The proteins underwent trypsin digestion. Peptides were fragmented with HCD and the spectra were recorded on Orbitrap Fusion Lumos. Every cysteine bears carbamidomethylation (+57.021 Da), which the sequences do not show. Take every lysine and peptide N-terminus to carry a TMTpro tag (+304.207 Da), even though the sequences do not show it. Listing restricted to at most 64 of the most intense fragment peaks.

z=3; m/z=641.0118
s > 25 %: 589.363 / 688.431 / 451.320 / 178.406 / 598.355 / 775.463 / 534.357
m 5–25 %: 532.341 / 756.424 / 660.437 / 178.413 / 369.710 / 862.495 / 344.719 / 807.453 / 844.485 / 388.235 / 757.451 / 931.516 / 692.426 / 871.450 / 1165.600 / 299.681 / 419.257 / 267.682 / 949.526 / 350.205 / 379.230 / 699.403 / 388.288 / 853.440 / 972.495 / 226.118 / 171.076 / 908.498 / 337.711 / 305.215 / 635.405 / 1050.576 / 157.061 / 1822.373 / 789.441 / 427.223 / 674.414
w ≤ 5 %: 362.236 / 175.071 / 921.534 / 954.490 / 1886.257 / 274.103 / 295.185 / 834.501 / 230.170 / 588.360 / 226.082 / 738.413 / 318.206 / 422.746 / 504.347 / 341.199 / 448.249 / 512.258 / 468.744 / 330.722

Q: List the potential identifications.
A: GGLGVSSSTDGTM(ox)K
Reliability: very strong, 99%

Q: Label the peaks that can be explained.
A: 589.36 -> b4, 688.43 -> b5, 451.32 -> y1, 598.36 -> y2, 775.46 -> b6, 534.36 -> y2-CH4SO, 532.34 -> b3, 756.42 -> y4, 660.44 -> a5, 369.71 -> y4-H2O++, 862.50 -> b7, 807.45 -> y5-CH4SO, 844.49 -> b7-H2O, 757.45 -> b6-H2O, 931.52 -> b8-H2O, 692.43 -> y4-CH4SO, 871.45 -> y5, 1165.60 -> b10, 299.68 -> y2++, 419.26 -> b2, 267.68 -> y2-CH4SO++, 949.53 -> b8, 350.21 -> y3++, 699.40 -> y3, 853.44 -> y5-H2O, 972.50 -> y6, 908.50 -> y6-CH4SO, 305.22 -> tag ion, 635.41 -> y3-CH4SO, 1050.58 -> b9, 157.06 -> internal SS-H2O, 427.22 -> y5-H2O++, 362.24 -> b1, 175.07 -> internal SS, 921.53 -> a8, 954.49 -> y6-H2O, 274.10 -> internal TDG, 834.50 -> a7, 738.41 -> y4-H2O, 318.21 -> y3-CH4SO++, 504.35 -> a3, 341.20 -> y3-H2O++

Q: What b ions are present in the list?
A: b1, b2, b3, b4, b5, b6, b7, b8, b9 and b10.

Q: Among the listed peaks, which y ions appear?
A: y1, y2, y3, y4, y5 and y6.

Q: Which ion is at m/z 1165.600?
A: The peak at m/z 1165.600 belongs to b10, i.e. the first 10 residues (GGLGVSSSTD), charge 1+.